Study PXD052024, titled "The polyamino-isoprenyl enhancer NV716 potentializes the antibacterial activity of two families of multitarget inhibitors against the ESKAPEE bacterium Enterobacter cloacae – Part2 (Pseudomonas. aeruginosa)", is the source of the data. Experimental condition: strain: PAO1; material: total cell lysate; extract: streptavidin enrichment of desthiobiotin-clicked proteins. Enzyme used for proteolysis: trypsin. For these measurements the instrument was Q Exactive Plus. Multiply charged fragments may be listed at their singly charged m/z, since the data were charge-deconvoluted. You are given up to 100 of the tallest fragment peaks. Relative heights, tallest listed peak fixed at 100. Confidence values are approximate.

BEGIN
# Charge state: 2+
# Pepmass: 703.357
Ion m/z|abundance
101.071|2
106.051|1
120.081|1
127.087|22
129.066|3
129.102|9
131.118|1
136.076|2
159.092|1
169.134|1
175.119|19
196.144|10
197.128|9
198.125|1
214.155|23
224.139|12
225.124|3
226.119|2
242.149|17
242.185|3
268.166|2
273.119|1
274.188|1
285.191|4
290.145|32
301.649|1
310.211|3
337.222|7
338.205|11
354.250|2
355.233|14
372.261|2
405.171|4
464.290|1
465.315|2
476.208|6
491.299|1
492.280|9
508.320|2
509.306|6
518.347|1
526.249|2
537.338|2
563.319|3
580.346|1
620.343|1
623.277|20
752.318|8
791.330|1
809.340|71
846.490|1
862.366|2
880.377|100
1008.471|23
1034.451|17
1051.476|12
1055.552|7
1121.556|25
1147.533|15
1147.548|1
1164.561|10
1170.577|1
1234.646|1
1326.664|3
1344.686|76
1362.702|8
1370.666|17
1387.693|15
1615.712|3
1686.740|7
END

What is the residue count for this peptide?
Peptide length = 12 residues.

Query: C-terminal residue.
Arginine, symbol R.

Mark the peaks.
175.119 (y1), 290.145 (y2), 405.171 (y3), 476.208 (y4), 623.277 (y5), 752.318 (y6), 809.340 (y7), 880.377 (y8), 1051.476 (y9), 1164.561 (y10), 242.149 (b2), 355.233 (b3), 273.119 (y2-17), 791.330 (y7-18), 862.366 (y8-18), 1034.451 (y9-17), 1147.533 (y10-17), 224.139 (b2-18), 225.124 (b2-17), 337.222 (b3-18), 338.205 (b3-17), 508.320 (b4-18), 509.306 (b4-17), 580.346 (b5-17), 101.071 (a1), 214.155 (a2), 129.066 (int AG), 285.191 (int LK(carb)), 120.081 (Imm-F)

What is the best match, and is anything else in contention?
QLLK(carb)AGEFADDR [90%]

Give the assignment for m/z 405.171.
At m/z 405.171 the ion is y3, which denotes the last 3 residues (DDR), charge 1+.

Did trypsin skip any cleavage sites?
No.

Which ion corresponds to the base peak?
The peak at m/z 880.377 comes from y8, that is, the last 8 residues (AGEFADDR), charge 1+.